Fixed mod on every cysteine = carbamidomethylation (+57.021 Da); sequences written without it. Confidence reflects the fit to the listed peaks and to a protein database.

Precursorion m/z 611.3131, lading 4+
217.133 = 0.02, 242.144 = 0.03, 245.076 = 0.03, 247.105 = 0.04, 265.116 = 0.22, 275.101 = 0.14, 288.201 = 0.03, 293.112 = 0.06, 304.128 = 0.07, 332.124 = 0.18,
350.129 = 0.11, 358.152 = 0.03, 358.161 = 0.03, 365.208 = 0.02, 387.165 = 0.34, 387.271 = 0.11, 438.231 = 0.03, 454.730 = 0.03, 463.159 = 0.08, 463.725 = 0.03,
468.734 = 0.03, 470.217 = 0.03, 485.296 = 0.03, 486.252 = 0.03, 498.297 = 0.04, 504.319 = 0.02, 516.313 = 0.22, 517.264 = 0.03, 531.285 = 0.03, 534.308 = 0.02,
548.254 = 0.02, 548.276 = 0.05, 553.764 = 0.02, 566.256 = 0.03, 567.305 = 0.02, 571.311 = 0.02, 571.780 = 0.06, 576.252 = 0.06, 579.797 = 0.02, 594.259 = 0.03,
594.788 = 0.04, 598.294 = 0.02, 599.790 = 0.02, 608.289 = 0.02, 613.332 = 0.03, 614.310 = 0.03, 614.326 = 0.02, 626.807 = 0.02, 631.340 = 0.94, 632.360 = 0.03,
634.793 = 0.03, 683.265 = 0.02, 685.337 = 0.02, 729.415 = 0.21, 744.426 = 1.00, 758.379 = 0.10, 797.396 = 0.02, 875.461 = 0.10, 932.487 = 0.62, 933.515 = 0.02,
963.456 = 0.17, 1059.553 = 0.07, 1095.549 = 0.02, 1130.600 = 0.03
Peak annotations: y5 at 632.360; y6 +P at 729.415; y6^2+ at 365.208; y9 +GCL at 1059.553; y10 +A at 1130.600; y14^2+ at 797.396; b9-H2O at 932.487
Peptide candidates:
1. AVADELHLTSFQAGCLPEDKLK	0.60
2. other	0.40
Observed mass: 2441.223 Da

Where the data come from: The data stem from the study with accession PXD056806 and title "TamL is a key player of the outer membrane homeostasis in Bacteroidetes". Sample: Flavobacterium johnsoniae. The sample: medium: CYE medium. The protease used was trypsin. Measurements were performed with timsTOF Pro as the instrument.